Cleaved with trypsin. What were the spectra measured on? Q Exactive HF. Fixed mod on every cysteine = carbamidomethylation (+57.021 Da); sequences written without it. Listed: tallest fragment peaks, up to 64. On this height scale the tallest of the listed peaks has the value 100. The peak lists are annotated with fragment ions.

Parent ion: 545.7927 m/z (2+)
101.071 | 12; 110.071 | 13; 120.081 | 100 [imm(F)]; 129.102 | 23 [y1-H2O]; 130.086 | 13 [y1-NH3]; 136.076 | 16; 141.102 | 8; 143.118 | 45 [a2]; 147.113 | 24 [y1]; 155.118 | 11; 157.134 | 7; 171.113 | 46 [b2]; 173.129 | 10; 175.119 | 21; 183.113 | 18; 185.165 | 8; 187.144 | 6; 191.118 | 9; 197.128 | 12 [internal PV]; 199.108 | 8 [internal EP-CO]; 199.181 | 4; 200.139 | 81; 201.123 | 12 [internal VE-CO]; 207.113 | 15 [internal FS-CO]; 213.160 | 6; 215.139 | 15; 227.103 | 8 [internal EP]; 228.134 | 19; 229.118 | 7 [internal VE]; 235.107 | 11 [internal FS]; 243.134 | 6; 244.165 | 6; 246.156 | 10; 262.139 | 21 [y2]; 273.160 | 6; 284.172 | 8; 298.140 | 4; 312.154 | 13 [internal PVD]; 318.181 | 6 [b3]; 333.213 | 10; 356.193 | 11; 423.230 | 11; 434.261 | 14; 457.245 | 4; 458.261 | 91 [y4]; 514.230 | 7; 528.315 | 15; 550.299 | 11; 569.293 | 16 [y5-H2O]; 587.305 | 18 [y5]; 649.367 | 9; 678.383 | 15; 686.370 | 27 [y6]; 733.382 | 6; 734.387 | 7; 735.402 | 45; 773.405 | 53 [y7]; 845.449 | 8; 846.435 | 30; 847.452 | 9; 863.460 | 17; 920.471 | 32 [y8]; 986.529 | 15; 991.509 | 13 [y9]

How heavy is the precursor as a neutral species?
The value is 1089.571 Da, the product of (m/z − 1.00728) and 2.

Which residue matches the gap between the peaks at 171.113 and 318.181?
Observed difference: 147.068. Matching residue: phenylalanine (F). Residue mass: 147.068.

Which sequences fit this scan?
VAFSVEPVDK (99%)